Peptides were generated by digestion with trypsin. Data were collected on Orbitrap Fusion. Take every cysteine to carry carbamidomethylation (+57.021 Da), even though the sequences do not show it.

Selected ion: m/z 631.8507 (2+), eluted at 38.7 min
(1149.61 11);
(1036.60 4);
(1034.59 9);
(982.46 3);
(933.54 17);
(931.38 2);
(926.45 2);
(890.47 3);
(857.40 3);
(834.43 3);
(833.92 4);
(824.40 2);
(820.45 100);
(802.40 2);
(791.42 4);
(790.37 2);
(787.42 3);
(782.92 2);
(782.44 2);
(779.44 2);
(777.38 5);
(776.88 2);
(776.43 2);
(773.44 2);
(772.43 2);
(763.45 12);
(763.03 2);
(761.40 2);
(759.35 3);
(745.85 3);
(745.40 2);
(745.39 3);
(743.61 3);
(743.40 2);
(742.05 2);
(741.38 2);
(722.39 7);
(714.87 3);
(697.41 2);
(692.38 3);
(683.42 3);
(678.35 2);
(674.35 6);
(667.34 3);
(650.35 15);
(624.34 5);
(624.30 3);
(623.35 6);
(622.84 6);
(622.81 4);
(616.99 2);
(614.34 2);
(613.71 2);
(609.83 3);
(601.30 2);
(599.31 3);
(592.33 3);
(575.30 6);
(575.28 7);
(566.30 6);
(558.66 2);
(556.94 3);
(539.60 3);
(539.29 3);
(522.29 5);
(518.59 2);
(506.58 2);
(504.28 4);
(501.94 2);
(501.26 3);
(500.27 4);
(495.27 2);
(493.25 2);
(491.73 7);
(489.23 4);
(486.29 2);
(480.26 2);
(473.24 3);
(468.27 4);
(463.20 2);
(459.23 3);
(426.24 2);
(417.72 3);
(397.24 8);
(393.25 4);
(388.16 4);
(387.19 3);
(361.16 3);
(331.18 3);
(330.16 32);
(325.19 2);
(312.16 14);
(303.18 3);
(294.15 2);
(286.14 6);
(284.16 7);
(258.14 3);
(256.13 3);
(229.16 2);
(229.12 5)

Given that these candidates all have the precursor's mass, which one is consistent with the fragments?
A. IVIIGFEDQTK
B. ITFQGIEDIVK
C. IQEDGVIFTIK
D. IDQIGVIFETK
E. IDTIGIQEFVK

Best fit: E

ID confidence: 99%
Fragment assignments:
229.12 b(2)
312.16 b(3)-H2O
330.16 b(3)
387.19 int DTIG
393.25 y(3)
500.27 b(5)
504.28 y(4)-H2O
522.29 y(4)
566.30 y(10)-H2O^2+
622.84 p-H2O^2+
650.35 y(5)
820.45 y(7)
933.54 y(8)
1034.59 y(9)
1149.61 y(10)